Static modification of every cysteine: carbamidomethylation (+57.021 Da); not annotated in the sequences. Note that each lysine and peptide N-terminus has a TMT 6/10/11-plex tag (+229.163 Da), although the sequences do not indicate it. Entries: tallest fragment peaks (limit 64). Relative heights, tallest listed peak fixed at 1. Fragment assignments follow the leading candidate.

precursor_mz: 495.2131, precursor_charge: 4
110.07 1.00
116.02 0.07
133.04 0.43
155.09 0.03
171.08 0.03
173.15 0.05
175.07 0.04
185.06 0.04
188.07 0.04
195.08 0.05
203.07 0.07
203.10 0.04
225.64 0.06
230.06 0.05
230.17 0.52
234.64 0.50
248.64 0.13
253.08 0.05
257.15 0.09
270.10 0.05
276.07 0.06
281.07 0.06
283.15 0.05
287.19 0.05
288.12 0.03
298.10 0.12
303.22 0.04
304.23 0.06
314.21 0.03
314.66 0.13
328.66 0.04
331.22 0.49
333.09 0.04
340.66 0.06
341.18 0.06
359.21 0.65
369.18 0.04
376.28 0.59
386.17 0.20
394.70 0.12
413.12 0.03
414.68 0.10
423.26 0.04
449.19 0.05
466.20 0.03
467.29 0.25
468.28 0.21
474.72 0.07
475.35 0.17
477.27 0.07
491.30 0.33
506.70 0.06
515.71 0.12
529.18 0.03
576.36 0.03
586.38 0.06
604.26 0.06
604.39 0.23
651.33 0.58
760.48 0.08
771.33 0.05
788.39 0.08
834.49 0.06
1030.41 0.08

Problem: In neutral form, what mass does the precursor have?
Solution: The m/z less the proton mass (1.00728), all multiplied by 4, is 1976.823 Da.

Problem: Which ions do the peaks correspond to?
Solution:
mz,ion
376.28,y1 +K
491.30,y2 +D
651.33,y3 +C
788.39,y4 +H
394.70,y4^2
474.72,y5^2 +C
604.26,y8^2 +GSD
359.21,b1 +E
248.64,b2^2 +H
328.66,b3^2 +C
771.33,b4 +N(deam)
386.17,b4^2
414.68,b5^2 +G
1030.41,b7 +SD
515.71,b7^2
466.20,y5-17^2
449.19,b6-18^2
506.70,b7-18^2
331.22,a1
468.28,a2
175.07,int. SD-28
185.06,int. SD-18
203.07,int. SD
270.10,int. HC-28
276.07,int. CN(deam)
298.10,int. HC
333.09,int. CN(deam)G
413.12,int. HCN(deam)
110.07,immonium H
133.04,immonium C(cam)
230.17,tag ion

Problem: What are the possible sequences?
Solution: EHCN(deam)GSDCHCDK (confident, 99%)

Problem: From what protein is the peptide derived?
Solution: Laminin subunit beta-1 (Lamb1, P02469), residues 1038 to 1049.

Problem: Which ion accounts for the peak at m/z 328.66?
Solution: At m/z 328.66 the ion is b3^2, which denotes the first 3 residues (EHC), charge 2+.